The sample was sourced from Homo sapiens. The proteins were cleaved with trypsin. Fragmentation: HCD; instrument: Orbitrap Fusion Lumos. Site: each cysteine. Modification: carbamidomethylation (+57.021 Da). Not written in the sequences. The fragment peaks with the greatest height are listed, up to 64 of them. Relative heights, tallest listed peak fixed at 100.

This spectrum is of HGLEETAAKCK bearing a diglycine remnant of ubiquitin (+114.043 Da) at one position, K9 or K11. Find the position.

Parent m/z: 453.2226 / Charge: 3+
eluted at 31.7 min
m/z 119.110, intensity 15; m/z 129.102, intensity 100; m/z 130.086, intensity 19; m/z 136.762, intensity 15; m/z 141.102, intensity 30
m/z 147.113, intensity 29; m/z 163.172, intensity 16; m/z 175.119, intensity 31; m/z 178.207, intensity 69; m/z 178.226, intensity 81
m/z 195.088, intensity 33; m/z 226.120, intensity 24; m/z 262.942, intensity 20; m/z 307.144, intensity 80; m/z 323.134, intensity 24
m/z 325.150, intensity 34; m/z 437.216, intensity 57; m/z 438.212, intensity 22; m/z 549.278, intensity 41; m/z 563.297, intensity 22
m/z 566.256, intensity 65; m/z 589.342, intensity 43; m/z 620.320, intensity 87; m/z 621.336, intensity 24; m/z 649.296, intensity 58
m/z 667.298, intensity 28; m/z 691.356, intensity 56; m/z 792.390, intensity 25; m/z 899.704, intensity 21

The residue carrying it is K9: HGLEETAAK[GG]CK. The ions y1 at 147.113 and y2 at 307.144 fit K9 and not K11.

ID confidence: confident
Ion assignments:
129.102 → y1-18
620.320 → y4
307.144 → y2
566.256 → b5
649.296 → b6-18
437.216 → b4
691.356 → y5
549.278 → y3
325.150 → b6-18(2+)
195.088 → b2
147.113 → y1
667.298 → b6
792.390 → y6
130.086 → y1-17